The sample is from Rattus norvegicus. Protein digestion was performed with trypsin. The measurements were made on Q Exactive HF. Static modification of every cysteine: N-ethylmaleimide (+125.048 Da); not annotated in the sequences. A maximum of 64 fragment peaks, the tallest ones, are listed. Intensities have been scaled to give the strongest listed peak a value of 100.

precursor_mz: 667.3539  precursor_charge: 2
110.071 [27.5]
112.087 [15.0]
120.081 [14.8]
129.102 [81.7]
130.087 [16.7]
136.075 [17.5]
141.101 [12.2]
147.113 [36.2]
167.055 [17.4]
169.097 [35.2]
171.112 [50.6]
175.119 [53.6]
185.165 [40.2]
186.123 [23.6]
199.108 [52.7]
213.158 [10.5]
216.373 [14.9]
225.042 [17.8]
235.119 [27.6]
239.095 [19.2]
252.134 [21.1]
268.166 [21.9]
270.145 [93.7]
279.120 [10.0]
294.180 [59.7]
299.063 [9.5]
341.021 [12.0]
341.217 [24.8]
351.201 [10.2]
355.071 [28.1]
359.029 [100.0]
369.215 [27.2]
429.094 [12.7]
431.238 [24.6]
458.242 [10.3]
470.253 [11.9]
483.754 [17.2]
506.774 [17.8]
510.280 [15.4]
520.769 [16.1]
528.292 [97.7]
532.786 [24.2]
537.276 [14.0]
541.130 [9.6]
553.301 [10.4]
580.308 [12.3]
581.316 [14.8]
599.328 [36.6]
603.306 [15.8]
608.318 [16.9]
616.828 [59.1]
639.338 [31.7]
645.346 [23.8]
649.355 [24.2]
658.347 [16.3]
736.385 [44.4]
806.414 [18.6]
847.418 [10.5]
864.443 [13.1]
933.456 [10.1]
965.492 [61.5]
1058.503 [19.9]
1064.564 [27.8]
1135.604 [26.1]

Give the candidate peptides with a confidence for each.
TPAVTQHAPHFK (confident)

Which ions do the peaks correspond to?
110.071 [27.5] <immonium H>
112.087 [15.0] <unknown>
120.081 [14.8] <immonium F>
129.102 [81.7] <y1-H2O>
130.087 [16.7] <y1-NH3>
136.075 [17.5] <unknown>
141.101 [12.2] <internal-PA-CO>
147.113 [36.2] <y1>
167.055 [17.4] <unknown>
169.097 [35.2] <internal-PA>
171.112 [50.6] <a2>
175.119 [53.6] <unknown>
185.165 [40.2] <unknown>
186.123 [23.6] <unknown>
199.108 [52.7] <b2>
213.158 [10.5] <unknown>
216.373 [14.9] <unknown>
225.042 [17.8] <unknown>
235.119 [27.6] <internal-PH>
239.095 [19.2] <unknown>
252.134 [21.1] <b3-H2O>
268.166 [21.9] <internal-PAV>
270.145 [93.7] <b3>
279.120 [10.0] <unknown>
294.180 [59.7] <y2>
299.063 [9.5] <unknown>
341.021 [12.0] <unknown>
341.217 [24.8] <a4>
351.201 [10.2] <b4-H2O>
355.071 [28.1] <unknown>
359.029 [100.0] <unknown>
369.215 [27.2] <b4>
429.094 [12.7] <unknown>
431.238 [24.6] <y3>
458.242 [10.3] <unknown>
470.253 [11.9] <b5>
483.754 [17.2] <unknown>
506.774 [17.8] <unknown>
510.280 [15.4] <y4-H2O>
520.769 [16.1] <b10 2+>
528.292 [97.7] <y4>
532.786 [24.2] <y9 2+>
537.276 [14.0] <unknown>
541.130 [9.6] <unknown>
553.301 [10.4] <unknown>
580.308 [12.3] <b6-H2O>
581.316 [14.8] <unknown>
599.328 [36.6] <y5>
603.306 [15.8] <unknown>
608.318 [16.9] <y11-NH3 2+>
616.828 [59.1] <y11 2+>
639.338 [31.7] <unknown>
645.346 [23.8] <unknown>
649.355 [24.2] <unknown>
658.347 [16.3] <parent-H2O 2+>
736.385 [44.4] <y6>
806.414 [18.6] <b8>
847.418 [10.5] <y7-NH3>
864.443 [13.1] <y7>
933.456 [10.1] <unknown>
965.492 [61.5] <y8>
1058.503 [19.9] <unknown>
1064.564 [27.8] <y9>
1135.604 [26.1] <y10>

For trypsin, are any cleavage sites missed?
There are none.

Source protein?
Thioredoxin-dependent peroxide reductase, mitochondrial (Prdx3, Q9Z0V6), residues 63 to 74.